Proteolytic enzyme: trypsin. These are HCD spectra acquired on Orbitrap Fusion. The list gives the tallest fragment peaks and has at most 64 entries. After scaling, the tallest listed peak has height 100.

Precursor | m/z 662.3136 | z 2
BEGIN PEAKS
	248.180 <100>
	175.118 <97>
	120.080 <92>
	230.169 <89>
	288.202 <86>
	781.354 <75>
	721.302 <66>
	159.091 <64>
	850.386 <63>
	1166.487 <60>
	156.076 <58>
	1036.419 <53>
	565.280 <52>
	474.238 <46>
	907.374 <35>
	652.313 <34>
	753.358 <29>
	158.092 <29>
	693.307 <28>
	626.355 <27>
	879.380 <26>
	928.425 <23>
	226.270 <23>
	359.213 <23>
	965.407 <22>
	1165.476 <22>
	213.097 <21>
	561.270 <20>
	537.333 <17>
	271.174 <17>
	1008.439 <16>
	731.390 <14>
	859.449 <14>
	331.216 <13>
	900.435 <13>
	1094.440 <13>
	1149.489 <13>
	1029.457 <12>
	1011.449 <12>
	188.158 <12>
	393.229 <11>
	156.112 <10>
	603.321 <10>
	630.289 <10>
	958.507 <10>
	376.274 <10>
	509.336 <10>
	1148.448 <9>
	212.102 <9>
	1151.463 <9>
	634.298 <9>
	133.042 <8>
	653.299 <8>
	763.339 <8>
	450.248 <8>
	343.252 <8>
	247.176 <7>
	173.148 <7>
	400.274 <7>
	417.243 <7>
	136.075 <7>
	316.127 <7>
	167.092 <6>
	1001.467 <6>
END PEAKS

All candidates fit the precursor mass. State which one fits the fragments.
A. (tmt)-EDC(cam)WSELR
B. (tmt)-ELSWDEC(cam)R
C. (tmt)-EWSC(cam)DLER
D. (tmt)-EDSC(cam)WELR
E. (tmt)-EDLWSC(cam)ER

Candidate D. Count the b and y ions that match: 10 for A, 4 for B, 6 for C, 12 for D and 6 for E.

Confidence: high
Peaks accounted for: {"133.042": "immonium C(cam)", "158.092": "y1-NH3", "159.091": "immonium W", "175.118": "y1", "230.169": "tag ion", "271.174": "y2-NH3", "288.202": "y2", "331.216": "a1", "359.213": "b1", "417.243": "y3", "474.238": "b2", "561.270": "b3", "603.321": "y4", "653.299": "parent-H2O++", "693.307": "a4", "721.302": "b4", "850.386": "y6", "879.380": "a5", "907.374": "b5", "965.407": "y7", "1036.419": "b6"}